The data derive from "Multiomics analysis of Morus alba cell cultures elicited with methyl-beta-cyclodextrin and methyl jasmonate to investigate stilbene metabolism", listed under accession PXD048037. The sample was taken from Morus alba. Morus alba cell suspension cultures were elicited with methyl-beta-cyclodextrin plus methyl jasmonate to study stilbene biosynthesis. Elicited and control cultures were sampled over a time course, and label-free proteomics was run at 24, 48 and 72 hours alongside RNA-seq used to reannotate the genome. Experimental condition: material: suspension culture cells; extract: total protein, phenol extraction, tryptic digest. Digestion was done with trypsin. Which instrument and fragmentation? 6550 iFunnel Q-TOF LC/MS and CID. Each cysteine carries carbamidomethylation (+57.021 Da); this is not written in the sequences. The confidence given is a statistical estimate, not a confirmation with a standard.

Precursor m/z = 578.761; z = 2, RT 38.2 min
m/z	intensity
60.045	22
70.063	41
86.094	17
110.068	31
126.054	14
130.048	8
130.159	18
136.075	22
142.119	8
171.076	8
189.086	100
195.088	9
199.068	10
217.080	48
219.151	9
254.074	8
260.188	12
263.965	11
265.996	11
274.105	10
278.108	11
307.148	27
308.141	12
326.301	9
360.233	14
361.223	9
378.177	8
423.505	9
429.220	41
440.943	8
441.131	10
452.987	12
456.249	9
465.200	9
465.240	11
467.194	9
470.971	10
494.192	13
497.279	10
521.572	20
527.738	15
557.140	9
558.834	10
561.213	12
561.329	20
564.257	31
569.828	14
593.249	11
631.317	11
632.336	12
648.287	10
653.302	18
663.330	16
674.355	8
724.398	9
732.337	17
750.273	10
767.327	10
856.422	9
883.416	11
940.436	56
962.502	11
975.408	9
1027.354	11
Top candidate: SEGGYVWACK
How sure: near certain, 99%
Mods: only the fixed ones
Molecular formula: C51H73N13O16S
Calculated mass: 1155.5019 Da
Backbone bonds with an ion: 6 of 9
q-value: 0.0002
Fragment annotation:
60.045	22	a1
70.063	41	?
86.094	17	?
110.068	31	?
126.054	14	?
130.048	8	?
130.159	18	?
136.075	22	Imm-Y
142.119	8	?
171.076	8	?
189.086	100	a2
195.088	9	?
199.068	10	b2-H2O
217.080	48	b2
219.151	9	?
254.074	8	?
260.188	12	?
263.965	11	?
265.996	11	?
274.105	10	b3
278.108	11	?
307.148	27	y2
308.141	12	?
326.301	9	?
360.233	14	?
361.223	9	?
378.177	8	y3
423.505	9	?
429.220	41	?
440.943	8	?
441.131	10	?
452.987	12	?
456.249	9	?
465.200	9	?
465.240	11	?
467.194	9	?
470.971	10	?
494.192	13	b5
497.279	10	?
521.572	20	?
527.738	15	?
557.140	9	?
558.834	10	?
561.213	12	?
561.329	20	?
564.257	31	y4
569.828	14	?
593.249	11	b6
631.317	11	?
632.336	12	?
648.287	10	?
653.302	18	?
663.330	16	y5
674.355	8	?
724.398	9	?
732.337	17	?
750.273	10	?
767.327	10	?
856.422	9	?
883.416	11	y7
940.436	56	y8
962.502	11	?
975.408	9	?
1027.354	11	?